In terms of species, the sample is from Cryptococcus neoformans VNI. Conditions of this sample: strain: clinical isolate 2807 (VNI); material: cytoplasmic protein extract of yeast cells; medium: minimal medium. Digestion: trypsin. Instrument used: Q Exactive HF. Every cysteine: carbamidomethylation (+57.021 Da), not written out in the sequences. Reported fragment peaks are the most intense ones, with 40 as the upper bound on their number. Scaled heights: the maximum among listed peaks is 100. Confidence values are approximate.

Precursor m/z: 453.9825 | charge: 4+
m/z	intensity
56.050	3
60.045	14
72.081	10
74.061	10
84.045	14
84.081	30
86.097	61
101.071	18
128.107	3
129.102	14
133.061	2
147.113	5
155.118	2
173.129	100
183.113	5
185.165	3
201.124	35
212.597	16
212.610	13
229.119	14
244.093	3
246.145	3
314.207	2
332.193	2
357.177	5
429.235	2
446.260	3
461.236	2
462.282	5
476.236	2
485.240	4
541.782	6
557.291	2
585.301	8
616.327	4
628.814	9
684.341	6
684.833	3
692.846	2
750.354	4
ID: TVLDQSSLENHKEAGGK
Probability: 0.99
Alternative assignments: nothing close
Mods: none | Elemental formula: C75H125N23O29 | Calculated monoisotopic mass: 1811.9014 Da | Backbone bonds with an ion: 10 of 16 | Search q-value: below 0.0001 | Protein's organism: Cryptococcus neoformans | Observed mass: 1811.901 Da
Peak assignments:
56.050	3	unassigned
60.045	14	imm S
72.081	10	imm V
74.061	10	y1++
84.045	14	imm E-H2O
84.081	30	imm K-NH3
86.097	61	imm L/I
101.071	18	imm Q
128.107	3	unassigned
129.102	14	y1-H2O
133.061	2	unassigned
147.113	5	y1
155.118	2	unassigned
173.129	100	a2
183.113	5	b2-H2O
185.165	3	unassigned
201.124	35	b2
212.597	16	unassigned
212.610	13	unassigned
229.119	14	LD internal
244.093	3	DQ internal
246.145	3	unassigned
314.207	2	b3
332.193	2	y4
357.177	5	LDQ internal
429.235	2	b4
446.260	3	unassigned
461.236	2	y5
462.282	5	unassigned
476.236	2	y9-H2O++
485.240	4	y9++
541.782	6	y10++
557.291	2	b5
585.301	8	y11++
616.327	4	unassigned
628.814	9	y12++
684.341	6	unassigned
684.833	3	unassigned
692.846	2	y13++
750.354	4	y14++